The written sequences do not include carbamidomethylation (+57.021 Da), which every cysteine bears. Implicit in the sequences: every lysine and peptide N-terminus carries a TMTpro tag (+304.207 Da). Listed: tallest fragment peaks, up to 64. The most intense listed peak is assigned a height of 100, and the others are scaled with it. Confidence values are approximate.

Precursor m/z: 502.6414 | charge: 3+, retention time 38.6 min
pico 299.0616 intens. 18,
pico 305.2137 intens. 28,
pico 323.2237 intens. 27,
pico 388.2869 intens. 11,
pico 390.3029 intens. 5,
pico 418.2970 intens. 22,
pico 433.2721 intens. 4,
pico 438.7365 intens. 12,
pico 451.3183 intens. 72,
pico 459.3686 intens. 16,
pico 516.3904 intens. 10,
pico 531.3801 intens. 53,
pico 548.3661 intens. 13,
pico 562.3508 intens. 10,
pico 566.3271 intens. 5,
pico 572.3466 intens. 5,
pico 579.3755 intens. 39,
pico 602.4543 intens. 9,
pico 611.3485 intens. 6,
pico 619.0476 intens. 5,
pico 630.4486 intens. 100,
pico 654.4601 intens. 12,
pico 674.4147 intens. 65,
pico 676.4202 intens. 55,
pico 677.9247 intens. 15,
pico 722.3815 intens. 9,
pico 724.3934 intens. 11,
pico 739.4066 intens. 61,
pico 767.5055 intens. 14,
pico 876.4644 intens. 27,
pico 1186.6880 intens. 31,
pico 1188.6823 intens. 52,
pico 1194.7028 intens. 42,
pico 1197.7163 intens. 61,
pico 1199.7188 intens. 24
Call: LLVHCQK
Certainty: almost certain, 99%
Modifications: only the fixed ones | Elemental formula: C55[13C]14H118N14[15N]4O16S | Precursor error: -1.4 ppm | Source protein: Anaphase-promoting complex subunit 5 (ANAPC5, Q9UJX4) | Residues: 567-573 | Species: Homo sapiens | Measured neutral mass: 1504.902 Da | Residues whose order the peaks leave open: none
Annotation: b3 at 630.4486 | y1 at 451.3183 | y3 at 739.4066 | b2 at 531.3801 | y2 at 579.3755 | whole tag at 305.2137 | y4 at 876.4644 | b1 at 418.2970 | b4 at 767.5055 | y4(2+) at 438.7365 | y2-NH3 at 562.3508 | y3-NH3 at 722.3815 | a3 at 602.4543 | a1 at 390.3029

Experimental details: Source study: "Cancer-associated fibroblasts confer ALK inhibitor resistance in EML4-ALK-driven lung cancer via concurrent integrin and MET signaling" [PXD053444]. Sample species: Homo sapiens. The study asks how cancer-associated fibroblasts make EML4-ALK-driven non-small cell lung cancer cells resistant to ALK kinase inhibitors. Cell-type-specific labelling with amino acid precursors (CTAP) was combined with TMTpro 16-plex expression proteomics to compare cancer cells in monoculture and in coculture with fibroblasts, treated with vehicle (DMSO) or an ALK inhibitor, with 4 replicates each. All runs here are high-pH fractions of one multiplexed pool. Digestion: trypsin. Mass spectrometer: Q Exactive.